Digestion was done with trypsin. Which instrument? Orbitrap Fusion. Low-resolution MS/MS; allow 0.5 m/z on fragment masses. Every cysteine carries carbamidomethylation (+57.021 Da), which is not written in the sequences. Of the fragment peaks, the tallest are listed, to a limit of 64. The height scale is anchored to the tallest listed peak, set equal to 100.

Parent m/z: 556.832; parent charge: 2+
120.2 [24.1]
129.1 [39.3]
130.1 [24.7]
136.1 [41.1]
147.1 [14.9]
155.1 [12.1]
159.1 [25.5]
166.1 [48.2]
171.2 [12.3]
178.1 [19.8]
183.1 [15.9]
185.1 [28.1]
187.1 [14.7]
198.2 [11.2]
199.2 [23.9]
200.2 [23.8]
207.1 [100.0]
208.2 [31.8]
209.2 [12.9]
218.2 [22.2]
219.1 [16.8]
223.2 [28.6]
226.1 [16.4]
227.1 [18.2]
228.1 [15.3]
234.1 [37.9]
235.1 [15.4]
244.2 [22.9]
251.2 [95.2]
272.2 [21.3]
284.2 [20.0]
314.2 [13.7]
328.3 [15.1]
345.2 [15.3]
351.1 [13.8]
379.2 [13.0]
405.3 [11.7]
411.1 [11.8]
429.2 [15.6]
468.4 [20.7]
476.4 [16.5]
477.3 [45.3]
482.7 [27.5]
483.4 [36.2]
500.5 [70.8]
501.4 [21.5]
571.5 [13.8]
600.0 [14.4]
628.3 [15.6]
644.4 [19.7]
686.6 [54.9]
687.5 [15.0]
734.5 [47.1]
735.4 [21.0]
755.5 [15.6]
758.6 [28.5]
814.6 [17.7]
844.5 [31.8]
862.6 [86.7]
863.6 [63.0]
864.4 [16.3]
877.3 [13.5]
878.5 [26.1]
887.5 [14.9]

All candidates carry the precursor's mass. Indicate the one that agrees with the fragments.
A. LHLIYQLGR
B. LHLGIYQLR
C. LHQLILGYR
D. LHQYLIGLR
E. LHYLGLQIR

D
How many b and y ions does each candidate match? 5 for A, 3 for B, 5 for C, 8 for D and 3 for E.

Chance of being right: 99%
Explained peaks: 136.1: imm. Y; 223.2: a_2; 251.2: b_2; 328.3: y_3-NH3 or b_5++; 345.2: y_3; 351.1: a_3; 379.2: b_3; 500.5: y_8++; 571.5: y_5; 734.5: y_6; 735.4: y_6 iso1; 862.6: y_7